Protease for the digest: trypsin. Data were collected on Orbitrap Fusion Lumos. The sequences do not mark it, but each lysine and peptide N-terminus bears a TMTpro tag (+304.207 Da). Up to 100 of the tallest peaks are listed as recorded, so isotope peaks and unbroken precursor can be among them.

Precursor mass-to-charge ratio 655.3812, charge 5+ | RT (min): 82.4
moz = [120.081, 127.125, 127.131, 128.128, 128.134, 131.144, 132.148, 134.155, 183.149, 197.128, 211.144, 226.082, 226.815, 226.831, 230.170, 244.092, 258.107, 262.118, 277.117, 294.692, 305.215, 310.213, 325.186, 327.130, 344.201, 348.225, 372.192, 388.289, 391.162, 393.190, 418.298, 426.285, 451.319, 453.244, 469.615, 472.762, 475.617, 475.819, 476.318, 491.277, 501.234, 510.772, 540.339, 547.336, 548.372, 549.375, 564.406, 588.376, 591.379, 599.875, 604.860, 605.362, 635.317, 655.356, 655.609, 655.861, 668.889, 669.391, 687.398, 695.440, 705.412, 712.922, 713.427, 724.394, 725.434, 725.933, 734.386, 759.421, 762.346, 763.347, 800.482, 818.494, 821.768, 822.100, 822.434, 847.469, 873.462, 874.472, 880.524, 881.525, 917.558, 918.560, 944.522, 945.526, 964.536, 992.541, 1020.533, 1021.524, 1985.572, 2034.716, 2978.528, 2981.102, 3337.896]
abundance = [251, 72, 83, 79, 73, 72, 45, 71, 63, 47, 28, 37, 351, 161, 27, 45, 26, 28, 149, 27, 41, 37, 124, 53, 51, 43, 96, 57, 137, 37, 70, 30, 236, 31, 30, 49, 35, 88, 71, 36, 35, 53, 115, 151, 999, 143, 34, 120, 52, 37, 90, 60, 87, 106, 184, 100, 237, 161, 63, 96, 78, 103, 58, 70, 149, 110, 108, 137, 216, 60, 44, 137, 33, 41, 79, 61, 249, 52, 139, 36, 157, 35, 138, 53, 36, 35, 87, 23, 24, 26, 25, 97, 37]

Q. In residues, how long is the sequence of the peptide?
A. Its length is 21 residues.

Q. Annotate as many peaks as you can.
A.
- y1 +K, 451.319
- y2 +H, 588.376
- y2++, 294.692
- y8++, 599.875
- y10++ +PE, 712.922
- y10+++, 475.617
- b2++ +NK, 426.285
- b3++ +V, 475.819
- b4++ +E, 540.339
- b5++ +E, 604.860
- b6++ +Q, 668.889
- b7++ +L, 725.434
- b12-H2O++, 964.536
- whole tag, 305.215
- reporter ion, 127.125
- reporter ion, 127.131
- reporter ion, 128.128
- reporter ion, 128.134
- reporter ion, 131.144
- reporter ion, 132.148
- reporter ion, 134.155
- b3++ isotope, 476.318
- b5++ isotope, 605.362
- b6++ isotope, 669.391
- y10++ isotope, 713.427
- b7++ isotope, 725.933

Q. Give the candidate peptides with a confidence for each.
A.
1. NKVEEQLVGENPEGLVDLIHK, almost certain

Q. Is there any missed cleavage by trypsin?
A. 1, on the C-terminal side of K2.

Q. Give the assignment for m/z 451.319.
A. The peak at m/z 451.319 is y1: the last residue (K), charge 1+.

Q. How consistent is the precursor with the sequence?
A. Calc. m/z 655.3792, error +3.0 ppm.